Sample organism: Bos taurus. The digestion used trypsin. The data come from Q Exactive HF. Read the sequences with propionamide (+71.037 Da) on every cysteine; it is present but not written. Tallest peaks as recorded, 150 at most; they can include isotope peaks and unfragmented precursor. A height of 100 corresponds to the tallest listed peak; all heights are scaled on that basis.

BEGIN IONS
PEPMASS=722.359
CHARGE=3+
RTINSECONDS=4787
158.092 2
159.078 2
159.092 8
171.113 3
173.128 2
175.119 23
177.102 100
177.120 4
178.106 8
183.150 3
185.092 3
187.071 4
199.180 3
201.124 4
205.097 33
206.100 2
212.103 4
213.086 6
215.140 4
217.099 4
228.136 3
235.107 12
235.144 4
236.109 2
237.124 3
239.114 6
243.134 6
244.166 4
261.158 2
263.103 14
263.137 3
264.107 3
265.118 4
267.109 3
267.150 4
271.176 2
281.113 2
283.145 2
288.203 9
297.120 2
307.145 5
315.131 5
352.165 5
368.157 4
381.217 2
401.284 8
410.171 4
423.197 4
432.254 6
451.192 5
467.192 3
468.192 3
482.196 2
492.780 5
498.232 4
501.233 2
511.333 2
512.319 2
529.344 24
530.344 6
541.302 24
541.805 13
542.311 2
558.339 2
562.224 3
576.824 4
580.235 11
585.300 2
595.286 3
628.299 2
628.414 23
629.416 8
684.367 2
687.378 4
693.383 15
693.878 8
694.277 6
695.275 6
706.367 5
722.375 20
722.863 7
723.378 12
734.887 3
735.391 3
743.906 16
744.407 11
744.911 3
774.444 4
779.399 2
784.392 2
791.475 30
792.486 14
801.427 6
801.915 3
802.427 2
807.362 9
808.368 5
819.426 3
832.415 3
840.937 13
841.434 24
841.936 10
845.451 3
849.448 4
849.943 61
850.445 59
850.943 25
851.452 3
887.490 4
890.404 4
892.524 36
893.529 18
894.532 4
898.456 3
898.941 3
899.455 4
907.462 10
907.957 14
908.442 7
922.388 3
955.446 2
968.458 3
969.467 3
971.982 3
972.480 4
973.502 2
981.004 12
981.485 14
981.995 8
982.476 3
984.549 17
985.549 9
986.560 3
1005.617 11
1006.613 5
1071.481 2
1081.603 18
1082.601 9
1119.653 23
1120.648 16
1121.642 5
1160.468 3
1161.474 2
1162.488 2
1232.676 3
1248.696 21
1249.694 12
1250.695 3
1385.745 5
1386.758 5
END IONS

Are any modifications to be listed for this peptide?
Modified: yes (deamidation on N6).

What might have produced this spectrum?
{"GFFDPN(deam)THENLTYVQLLR": "confident, 98%"}

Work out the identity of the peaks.
175.119 y1, 288.203 y2, 401.284 y3, 529.344 y4, 628.414 y5, 791.475 y6, 892.524 y7, 1005.617 y8, 1119.653 y9, 1248.696 y10, 1385.745 y11, 693.383 y11++, 743.906 y12++, 801.427 y13++, 849.943 y14++, 907.462 y15++, 981.004 y16++, 205.097 b2, 352.165 b3, 467.192 b4, 1160.468 b10, 158.092 y1-NH3, 271.176 y2-NH3, 511.333 y4-H2O, 512.319 y4-NH3, 774.444 y6-NH3, 684.367 y11-H2O++, 734.887 y12-H2O++, 735.391 y12-NH3++, 840.937 y14-H2O++, 841.434 y14-NH3++, 898.456 y15-H2O++, 898.941 y15-NH3++, 971.982 y16-H2O++, 972.480 y16-NH3++, 177.102 a2, 185.092 internal DP-CO, 213.086 internal DP, 215.140 internal LT, 228.136 internal NL, 235.107 internal FD-CO, 235.144 internal YV-CO, 237.124 internal TY-CO, 239.114 internal TH, 263.103 internal FD, 263.137 internal YV, 265.118 internal TY, 267.109 internal HE, 368.157 internal THE, 410.171 internal FFD, 451.192 internal PN(deam)TH, 482.196 internal THEN, 580.235 internal PN(deam)THE, 694.277 internal PN(deam)THEN, 178.106 a2 iso1, 206.100 b2 iso1, 236.109 internal FD-CO iso1, 264.107 internal FD iso1, 530.344 y4 iso1, 629.416 y5 iso1, 744.407 y12++ iso1, 744.911 y12++ iso2, 841.936 y14-NH3++ iso1, 850.445 y14++ iso1, 850.943 y14++ iso2, 851.452 y14++ iso3, 893.529 y7 iso1, 894.532 y7 iso2, 907.957 y15++ iso1, 1006.613 y8 iso1, 1120.648 y9 iso1, 1121.642 y9 iso2, 1161.474 b10 iso1, 1249.694 y10 iso1, 1250.695 y10 iso2, 1386.758 y11 iso1

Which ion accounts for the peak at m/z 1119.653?
m/z 1119.653 = y9; the last 9 residues (NLTYVQLLR), charge 1+.

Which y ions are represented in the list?
y1, y2, y3, y4, y5, y6, y7, y8, y9, y10, y11, y12, y13, y14, y15 and y16.

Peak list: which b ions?
b2, b3, b4 and b10.

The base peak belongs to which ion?
The identity of the m/z 177.102 peak is a2: the first 2 residues (GF), charge 1+, minus CO.